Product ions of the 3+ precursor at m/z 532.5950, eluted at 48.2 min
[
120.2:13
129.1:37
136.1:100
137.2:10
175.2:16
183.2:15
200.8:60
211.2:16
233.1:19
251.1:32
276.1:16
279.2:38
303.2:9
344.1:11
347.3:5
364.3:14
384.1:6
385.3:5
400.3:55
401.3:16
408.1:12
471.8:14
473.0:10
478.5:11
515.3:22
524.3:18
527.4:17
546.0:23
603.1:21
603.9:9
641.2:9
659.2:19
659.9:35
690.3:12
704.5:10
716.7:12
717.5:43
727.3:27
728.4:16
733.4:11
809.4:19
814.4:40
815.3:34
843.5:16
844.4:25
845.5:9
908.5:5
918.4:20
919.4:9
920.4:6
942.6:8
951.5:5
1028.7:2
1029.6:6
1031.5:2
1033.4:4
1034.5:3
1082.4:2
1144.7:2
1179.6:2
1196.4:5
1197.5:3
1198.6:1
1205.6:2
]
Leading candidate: YDLDFKSPDDPKR
Estimated probability: 99%
Other contenders: none close
Mods: none
Chemical formula: C71H106N18O24
Calculated mass: 1594.7627 Da
Backbone bonds with an ion: 10 of 12
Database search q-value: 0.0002
Protein's organism: Danio rerio
Observed mass: 1594.763 Da
Order taken from the database: D4-F5, P8-D9
Peak identities:
[
120.2:13 (F immonium)
129.1:37 (n/a)
136.1:100 (Y immonium)
137.2:10 (n/a)
175.2:16 (y1)
183.2:15 (n/a)
200.8:60 (y3(2+))
211.2:16 (n/a)
233.1:19 (n/a)
251.1:32 (a2)
276.1:16 (n/a)
279.2:38 (b2)
303.2:9 (y2)
344.1:11 (n/a)
347.3:5 (n/a)
364.3:14 (y6(2+))
384.1:6 (n/a)
385.3:5 (n/a)
400.3:55 (y3)
401.3:16 (y3+i)
408.1:12 (y7(2+))
471.8:14 (y8(2+))
473.0:10 (n/a)
478.5:11 (y12(3+))
515.3:22 (y4)
524.3:18 (n/a)
527.4:17 (n/a)
546.0:23 (n/a)
603.1:21 (y10(2+))
603.9:9 (n/a)
641.2:9 (n/a)
659.2:19 (y11(2+))
659.9:35 (n/a)
690.3:12 (n/a)
704.5:10 (n/a)
716.7:12 (y12(2+))
717.5:43 (n/a)
727.3:27 (y6)
728.4:16 (y6+i)
733.4:11 (n/a)
809.4:19 (n/a)
814.4:40 (y7)
815.3:34 (n/a)
843.5:16 (n/a)
844.4:25 (n/a)
845.5:9 (n/a)
908.5:5 (n/a)
918.4:20 (n/a)
919.4:9 (n/a)
920.4:6 (n/a)
942.6:8 (y8)
951.5:5 (n/a)
1028.7:2 (n/a)
1029.6:6 (n/a)
1031.5:2 (n/a)
1033.4:4 (n/a)
1034.5:3 (n/a)
1082.4:2 (n/a)
1144.7:2 (n/a)
1179.6:2 (n/a)
1196.4:5 (b10)
1197.5:3 (b10+i)
1198.6:1 (n/a)
1205.6:2 (n/a)
]

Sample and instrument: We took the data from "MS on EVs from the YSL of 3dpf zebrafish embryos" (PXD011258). Biological source: Danio rerio. Experimental condition: material: extracellular vesicles. Proteolysis: trypsin. Spectra were recorded on LTQ Orbitrap using HCD fragmentation. Fragment tolerance: 0.5 m/z.